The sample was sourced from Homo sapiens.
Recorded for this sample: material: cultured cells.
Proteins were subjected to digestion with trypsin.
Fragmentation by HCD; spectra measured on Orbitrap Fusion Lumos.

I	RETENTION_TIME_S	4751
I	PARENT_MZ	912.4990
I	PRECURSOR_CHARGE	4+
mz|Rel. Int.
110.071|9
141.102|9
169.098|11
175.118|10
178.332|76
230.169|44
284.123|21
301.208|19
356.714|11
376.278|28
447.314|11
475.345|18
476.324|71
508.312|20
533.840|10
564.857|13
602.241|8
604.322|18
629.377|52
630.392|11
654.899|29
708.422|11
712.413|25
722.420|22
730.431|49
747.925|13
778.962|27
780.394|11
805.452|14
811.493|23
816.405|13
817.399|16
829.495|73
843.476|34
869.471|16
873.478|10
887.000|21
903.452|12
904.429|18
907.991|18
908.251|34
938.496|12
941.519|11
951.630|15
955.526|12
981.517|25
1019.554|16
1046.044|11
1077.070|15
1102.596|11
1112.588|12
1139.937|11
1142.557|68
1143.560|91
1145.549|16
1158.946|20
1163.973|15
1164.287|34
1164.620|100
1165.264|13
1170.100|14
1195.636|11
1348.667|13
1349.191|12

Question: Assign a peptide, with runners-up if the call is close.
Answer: [TMT6plex]-AVEEK[TMT6plex]IEWLESHQDADIEDFK[TMT6plex]AK[TMT6plex] 99%

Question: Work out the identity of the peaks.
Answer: 376.278 y1, 447.314 y2, 951.630 y4, 476.324 y4²⁺, 533.840 y5²⁺, 654.899 y7²⁺, 712.413 y8²⁺, 747.925 y9²⁺, 805.452 y10²⁺, 869.471 y11²⁺, 981.517 y13²⁺, 1046.044 y14²⁺, 1102.596 y15²⁺, 1195.636 y16²⁺, 301.208 b1, 508.312 b5²⁺, 564.857 b6²⁺, 629.377 b7²⁺, 722.420 b8²⁺, 778.962 b9²⁺, 843.476 b10²⁺, 887.000 b11²⁺, 955.526 b12²⁺, 1019.554 b13²⁺, 1077.070 b14²⁺, 1112.588 b15²⁺, 1170.100 b16²⁺, 780.394 b16³⁺, 1348.667 b19²⁺, 907.991 prec-H2O⁴⁺, 908.251 prec-NH3⁴⁺, 110.071 immonium H, 230.169 whole tag

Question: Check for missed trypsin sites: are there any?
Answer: Missed after K5 and K21; count 2.

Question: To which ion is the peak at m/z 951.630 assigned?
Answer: m/z 951.630 is due to y4, that is, the last 4 residues (FKAK), charge 1+.

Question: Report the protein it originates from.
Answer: Endoplasmic reticulum chaperone BiP (HSPA5, P11021), residues 597 to 619.